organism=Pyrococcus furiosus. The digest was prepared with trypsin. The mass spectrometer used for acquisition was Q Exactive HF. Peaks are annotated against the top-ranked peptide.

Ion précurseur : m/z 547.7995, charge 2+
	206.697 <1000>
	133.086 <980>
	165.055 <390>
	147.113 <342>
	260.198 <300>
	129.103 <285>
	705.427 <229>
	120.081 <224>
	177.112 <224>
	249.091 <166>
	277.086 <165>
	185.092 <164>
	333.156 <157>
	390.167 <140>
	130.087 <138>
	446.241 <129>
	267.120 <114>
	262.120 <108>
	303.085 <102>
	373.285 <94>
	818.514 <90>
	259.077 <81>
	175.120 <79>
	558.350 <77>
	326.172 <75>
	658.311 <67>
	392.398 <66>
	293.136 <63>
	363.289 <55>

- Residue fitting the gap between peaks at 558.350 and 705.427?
  The residue mass of phenylalanine (F) is 147.068, which matches the gap of 147.077.

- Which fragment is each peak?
  120.081 -> F immonium; 129.103 -> y1-H2O; 130.087 -> y1-NH3; 147.113 -> y1; 249.091 -> a2; 259.077 -> b2-H2O; 260.198 -> y2; 277.086 -> b2; 326.172 -> b3-CH4SO; 333.156 -> internal-FNA; 373.285 -> y3; 390.167 -> b3; 446.241 -> internal-LFNA; 558.350 -> y5; 705.427 -> y6; 818.514 -> y7

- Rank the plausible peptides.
  M(+15.99)ELFNAILK, 99%

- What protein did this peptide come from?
  Diadenylate cyclase (dacZ, A0A5C0XUT6), residues 1 to 9.